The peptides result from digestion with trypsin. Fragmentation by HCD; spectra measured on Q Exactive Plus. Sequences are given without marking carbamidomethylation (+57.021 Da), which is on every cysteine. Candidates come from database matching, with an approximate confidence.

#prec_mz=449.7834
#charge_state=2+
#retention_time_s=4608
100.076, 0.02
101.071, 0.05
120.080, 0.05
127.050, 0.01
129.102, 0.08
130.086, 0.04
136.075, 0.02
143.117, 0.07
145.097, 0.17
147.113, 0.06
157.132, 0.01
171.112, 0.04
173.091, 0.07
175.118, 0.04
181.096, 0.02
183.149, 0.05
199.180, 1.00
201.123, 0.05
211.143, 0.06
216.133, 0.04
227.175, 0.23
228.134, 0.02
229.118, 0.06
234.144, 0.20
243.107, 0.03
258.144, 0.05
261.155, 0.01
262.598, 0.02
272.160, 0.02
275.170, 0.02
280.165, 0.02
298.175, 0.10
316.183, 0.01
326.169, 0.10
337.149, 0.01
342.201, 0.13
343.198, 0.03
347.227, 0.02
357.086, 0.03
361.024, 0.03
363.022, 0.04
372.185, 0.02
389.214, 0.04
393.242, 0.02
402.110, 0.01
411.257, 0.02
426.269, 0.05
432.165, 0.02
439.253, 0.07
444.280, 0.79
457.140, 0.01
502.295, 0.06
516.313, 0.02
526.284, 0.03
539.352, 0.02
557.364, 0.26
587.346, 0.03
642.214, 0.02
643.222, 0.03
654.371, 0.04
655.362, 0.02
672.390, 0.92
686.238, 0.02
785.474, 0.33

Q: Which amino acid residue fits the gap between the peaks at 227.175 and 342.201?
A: Difference 115.026, in line with aspartate (D) (residue mass 115.027).

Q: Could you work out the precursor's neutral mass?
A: Using (m/z − 1.00728) × 2, the mass is 897.552 Da.

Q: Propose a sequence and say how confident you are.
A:
1. LLDLPLSK (99%)

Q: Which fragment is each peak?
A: 199.18 a2, 672.39 y6, 444.28 y4, 785.47 y7, 557.36 y5, 227.18 b2, 234.14 y2, 342.20 b3, 326.17 internal DLP, 298.18 internal PLS, 129.10 y1-H2O, 439.25 internal LDLP, 211.14 internal LP, 147.11 y1, 229.12 internal LD, 426.27 y4-H2O, 183.15 internal LP-CO, 201.12 internal LS, 130.09 y1-NH3, 216.13 y2-H2O, 411.26 internal LPLS, 539.35 y5-H2O, 347.23 y3, 393.24 y7++, 655.36 y6-NH3, 280.17 internal PLS-H2O